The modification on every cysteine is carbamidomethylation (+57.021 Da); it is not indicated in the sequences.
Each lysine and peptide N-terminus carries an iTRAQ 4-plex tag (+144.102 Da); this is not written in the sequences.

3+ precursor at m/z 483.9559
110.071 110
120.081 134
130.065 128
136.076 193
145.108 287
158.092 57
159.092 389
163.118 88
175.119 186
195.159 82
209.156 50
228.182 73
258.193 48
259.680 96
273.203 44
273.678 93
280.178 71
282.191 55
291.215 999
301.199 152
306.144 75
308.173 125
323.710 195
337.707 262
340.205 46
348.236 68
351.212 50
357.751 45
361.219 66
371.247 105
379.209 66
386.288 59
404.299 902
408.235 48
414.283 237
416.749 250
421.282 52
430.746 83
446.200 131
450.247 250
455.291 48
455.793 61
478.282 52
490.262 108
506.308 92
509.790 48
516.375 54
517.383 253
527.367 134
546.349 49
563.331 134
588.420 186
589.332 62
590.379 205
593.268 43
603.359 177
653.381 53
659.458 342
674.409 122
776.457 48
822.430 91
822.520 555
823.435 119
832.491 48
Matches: {"KEQWWLK": "99%"}
PTMs: only the fixed ones | Formula: C62[13C]9H108N15[15N]3O14 | Theoretical neutral mass: 1448.8505 Da | Share of listed intensity explained: 38% | Bond coverage: 6 of 6 | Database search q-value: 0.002 | Observed mass: 1448.846 Da | Cleavage: one end was not made by the enzyme | Residues whose order the peaks leave open: none
Labelled peaks: 145.108 intact tag, 159.092 imm W, 209.156 b1^2, 273.203 y1-H2O, 273.678 b2^2, 291.215 y1, 337.707 b3^2, 386.288 y2-H2O, 404.299 y2, 430.746 b4^2, 478.282 precursor-NH3^3, 546.349 b2, 590.379 y3, 674.409 b3, 776.457 y4

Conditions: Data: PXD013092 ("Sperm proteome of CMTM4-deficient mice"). Source species: Mus musculus. Sample conditions: material: sperm; itraq mix: Cmtm4 knockout and wild type. Protein digestion was performed with trypsin. Data were collected on Q Exactive.